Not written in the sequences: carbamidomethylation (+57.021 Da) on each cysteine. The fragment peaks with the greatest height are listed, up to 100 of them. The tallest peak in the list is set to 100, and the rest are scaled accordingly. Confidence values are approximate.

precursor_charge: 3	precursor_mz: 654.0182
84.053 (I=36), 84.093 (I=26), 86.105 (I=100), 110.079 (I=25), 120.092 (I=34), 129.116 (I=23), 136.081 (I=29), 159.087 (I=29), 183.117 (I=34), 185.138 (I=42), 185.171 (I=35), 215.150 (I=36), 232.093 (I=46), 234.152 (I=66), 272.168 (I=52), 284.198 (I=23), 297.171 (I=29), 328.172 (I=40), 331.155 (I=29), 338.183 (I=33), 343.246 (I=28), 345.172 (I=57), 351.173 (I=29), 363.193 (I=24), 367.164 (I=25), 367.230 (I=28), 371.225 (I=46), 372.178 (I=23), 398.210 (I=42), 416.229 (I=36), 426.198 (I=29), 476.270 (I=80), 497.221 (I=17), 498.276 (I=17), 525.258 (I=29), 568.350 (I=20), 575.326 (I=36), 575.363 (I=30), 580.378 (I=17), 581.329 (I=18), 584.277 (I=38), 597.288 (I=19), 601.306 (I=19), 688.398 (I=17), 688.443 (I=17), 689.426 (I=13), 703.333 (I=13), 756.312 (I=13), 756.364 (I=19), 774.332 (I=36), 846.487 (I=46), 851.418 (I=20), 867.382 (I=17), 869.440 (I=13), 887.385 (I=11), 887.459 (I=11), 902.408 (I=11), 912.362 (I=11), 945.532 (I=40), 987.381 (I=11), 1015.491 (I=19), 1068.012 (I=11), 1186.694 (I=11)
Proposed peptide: TGDGLVCALQVSALVLESK [99%]
Mods: only the fixed ones; Formula: C84H146N22O29S; Calculated monoisotopic mass: 1959.0347 Da; Precursor error: -1.0 ppm; Matched intensity: 33%; Bond coverage: 10 of 18; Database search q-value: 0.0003; Organism: Helicobacter pylori; Precursor neutral mass: 1959.033 Da
Peaks accounted for:
y2: 234.152
y3: 363.193
y4: 476.270
y5: 575.326
y6: 688.443
y8: 846.487
y9: 945.532
y11: 1186.694
b7: 703.333
b8: 774.332
b9: 887.459
b10: 1015.491
y3-18: 345.172
y7-18^2: 371.225
b5-18: 426.198
b6-18: 525.258
b8-18: 756.312
b9-18: 869.440
internal ALV: 284.198

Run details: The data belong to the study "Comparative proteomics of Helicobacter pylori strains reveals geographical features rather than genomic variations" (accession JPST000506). Recorded for this sample: organism: Helicobacter pylori. The digest was prepared with trypsin.